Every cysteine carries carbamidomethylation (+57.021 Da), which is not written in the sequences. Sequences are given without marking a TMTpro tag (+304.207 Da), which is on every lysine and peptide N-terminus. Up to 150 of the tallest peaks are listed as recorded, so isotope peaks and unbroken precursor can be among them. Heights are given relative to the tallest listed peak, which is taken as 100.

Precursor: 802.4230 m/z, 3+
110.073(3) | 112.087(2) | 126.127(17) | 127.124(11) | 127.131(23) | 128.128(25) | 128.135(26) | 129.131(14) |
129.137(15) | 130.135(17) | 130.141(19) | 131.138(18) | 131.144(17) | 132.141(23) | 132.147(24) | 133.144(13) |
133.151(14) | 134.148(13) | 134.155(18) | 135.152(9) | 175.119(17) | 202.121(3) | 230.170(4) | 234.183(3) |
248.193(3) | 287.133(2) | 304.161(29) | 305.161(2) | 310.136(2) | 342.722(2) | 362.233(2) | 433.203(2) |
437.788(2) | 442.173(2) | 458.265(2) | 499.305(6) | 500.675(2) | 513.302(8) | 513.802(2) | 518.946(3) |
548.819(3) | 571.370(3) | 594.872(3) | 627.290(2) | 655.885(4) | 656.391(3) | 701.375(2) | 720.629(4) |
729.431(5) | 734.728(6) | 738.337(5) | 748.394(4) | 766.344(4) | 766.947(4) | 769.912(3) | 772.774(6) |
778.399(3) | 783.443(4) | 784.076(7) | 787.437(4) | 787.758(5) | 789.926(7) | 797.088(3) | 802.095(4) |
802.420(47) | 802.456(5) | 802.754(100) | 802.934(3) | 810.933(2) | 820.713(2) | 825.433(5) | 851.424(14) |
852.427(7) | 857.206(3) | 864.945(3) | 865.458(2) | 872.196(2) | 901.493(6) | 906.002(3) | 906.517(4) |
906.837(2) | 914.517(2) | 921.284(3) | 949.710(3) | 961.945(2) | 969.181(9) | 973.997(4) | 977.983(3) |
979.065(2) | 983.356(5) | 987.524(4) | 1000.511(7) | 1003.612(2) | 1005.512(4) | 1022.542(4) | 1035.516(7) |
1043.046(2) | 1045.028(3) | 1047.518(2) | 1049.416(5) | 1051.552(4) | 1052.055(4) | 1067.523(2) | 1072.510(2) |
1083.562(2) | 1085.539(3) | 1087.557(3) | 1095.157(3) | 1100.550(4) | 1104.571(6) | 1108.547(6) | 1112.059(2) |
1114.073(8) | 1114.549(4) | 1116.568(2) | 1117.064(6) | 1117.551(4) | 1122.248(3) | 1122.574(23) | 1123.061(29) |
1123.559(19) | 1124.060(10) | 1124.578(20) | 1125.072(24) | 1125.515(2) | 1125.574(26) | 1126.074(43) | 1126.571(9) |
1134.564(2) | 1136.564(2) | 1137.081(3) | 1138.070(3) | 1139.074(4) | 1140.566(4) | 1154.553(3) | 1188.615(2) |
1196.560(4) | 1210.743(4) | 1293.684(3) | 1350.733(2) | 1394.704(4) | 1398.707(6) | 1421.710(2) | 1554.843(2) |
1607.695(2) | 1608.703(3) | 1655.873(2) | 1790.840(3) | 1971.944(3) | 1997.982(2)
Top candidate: KHEAIETDIAAYEER with a sodium ion in place of a proton (+21.982 Da); the site is not settled
Confidence: 90%
Runners-up: nothing close
Protein: Spectrin beta chain, non-erythrocytic 1 (SPTBN1, Q01082)
Residues: 463-477
Marked peaks: 110.073 -> immonium H | 112.087 -> immonium R-NH3 | 126.127 -> tag reporter | 127.124 -> tag reporter | 127.131 -> tag reporter | 128.128 -> tag reporter | 128.135 -> tag reporter | 129.131 -> tag reporter | 129.137 -> tag reporter | 130.135 -> tag reporter | 130.141 -> tag reporter | 131.138 -> tag reporter | 131.144 -> tag reporter | 132.141 -> tag reporter | 132.147 -> tag reporter | 133.144 -> tag reporter | 133.151 -> tag reporter | 134.148 -> tag reporter | 134.155 -> tag reporter | 135.152 -> tag reporter | 175.119 -> y1 | 287.133 -> y2-NH3 | 304.161 -> y2 | 305.161 -> y2 M+1 | 433.203 -> y3 | 437.788 -> b2^2 | 513.302 -> b3^2 | 513.802 -> b3^2 M+1 | 548.819 -> b4^2 | 738.337 -> y6 | 766.344 -> y13^2 | 802.420 -> prec^3 | 802.754 -> prec^3 M+1 | 851.424 -> y7 | 852.427 -> y7 M+1 | 1043.046 -> b13-NH3^2 | 1051.552 -> b13^2 | 1052.055 -> b13^2 M+1 | 1554.843 -> b8

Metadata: The analysed material came from Homo sapiens. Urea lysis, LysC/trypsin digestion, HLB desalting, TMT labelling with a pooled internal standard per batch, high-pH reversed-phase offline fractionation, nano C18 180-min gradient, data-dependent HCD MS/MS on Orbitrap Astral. Conditions of this sample: run type: fraction series; material: spinal cord tissue; extract: high-pH reversed-phase peptide fraction; fraction: 56. Digest: trypsin. The mass spectrometer used was Orbitrap Astral, with HCD as the fragmentation method.